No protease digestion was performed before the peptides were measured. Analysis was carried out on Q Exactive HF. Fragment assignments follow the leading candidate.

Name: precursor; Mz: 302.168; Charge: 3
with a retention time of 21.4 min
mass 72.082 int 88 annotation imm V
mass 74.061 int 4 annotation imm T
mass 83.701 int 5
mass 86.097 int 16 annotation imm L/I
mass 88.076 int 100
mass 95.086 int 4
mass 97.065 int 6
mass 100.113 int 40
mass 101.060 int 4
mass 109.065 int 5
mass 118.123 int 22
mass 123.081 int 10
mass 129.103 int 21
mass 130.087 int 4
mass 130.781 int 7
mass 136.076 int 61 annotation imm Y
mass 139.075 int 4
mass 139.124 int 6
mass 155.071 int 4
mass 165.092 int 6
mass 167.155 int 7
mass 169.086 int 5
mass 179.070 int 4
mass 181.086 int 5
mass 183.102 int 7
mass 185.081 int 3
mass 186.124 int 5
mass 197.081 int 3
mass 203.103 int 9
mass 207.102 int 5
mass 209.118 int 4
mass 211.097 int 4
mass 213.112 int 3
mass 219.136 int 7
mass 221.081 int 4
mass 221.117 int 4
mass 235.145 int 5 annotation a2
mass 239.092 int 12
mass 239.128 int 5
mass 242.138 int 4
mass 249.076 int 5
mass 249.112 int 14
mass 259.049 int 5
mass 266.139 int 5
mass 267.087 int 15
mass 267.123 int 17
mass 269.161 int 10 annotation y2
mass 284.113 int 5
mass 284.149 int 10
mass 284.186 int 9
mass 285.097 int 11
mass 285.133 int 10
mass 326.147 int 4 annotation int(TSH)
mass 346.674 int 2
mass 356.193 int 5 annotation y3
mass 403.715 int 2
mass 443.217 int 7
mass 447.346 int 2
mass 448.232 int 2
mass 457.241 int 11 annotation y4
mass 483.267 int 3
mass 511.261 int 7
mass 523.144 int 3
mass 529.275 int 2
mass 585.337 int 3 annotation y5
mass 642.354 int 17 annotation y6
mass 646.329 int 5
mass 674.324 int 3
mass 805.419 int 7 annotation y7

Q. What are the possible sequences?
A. VYGKTSHL
Probability: 99%